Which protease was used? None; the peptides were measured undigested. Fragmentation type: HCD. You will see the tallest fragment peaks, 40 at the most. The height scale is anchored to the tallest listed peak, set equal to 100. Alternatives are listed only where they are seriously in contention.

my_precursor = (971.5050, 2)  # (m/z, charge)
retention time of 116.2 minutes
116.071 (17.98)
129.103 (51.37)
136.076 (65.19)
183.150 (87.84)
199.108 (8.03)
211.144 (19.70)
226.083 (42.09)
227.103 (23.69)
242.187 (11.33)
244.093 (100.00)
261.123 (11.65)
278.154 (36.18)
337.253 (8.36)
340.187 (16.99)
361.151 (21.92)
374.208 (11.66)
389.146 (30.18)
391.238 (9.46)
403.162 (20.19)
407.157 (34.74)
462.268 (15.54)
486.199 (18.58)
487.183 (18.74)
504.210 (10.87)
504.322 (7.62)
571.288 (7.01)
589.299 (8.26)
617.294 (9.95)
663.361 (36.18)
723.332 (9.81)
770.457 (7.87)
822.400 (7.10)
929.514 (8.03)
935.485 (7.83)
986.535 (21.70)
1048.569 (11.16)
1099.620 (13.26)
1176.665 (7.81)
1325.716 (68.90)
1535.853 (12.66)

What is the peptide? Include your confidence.
ENYPIPELGPNDVLLKM 99%

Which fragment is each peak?
136.076	imm. Y
183.150	internal-PI-CO
199.108	internal-PE-CO
211.144	internal-PI
226.083	b2-H2O+
227.103	internal-PE
242.187	internal-LK
244.093	b2+
261.123	internal-YP
278.154	y2+
340.187	internal-IPE
374.208	y3-NH3+
389.146	b3-H2O+
391.238	y3+
407.157	b3+
486.199	b4-H2O+
487.183	b4-NH3+
504.210	b4+
504.322	y4+
589.299	a5+
617.294	b5+
663.361	y12++
929.514	y8+
986.535	y9+
1099.620	y10+
1325.716	y12+
1535.853	y14+

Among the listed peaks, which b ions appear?
b2, b3, b4 and b5.

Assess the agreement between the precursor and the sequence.
A theoretical m/z of 971.5032 puts the error at +1.9 ppm.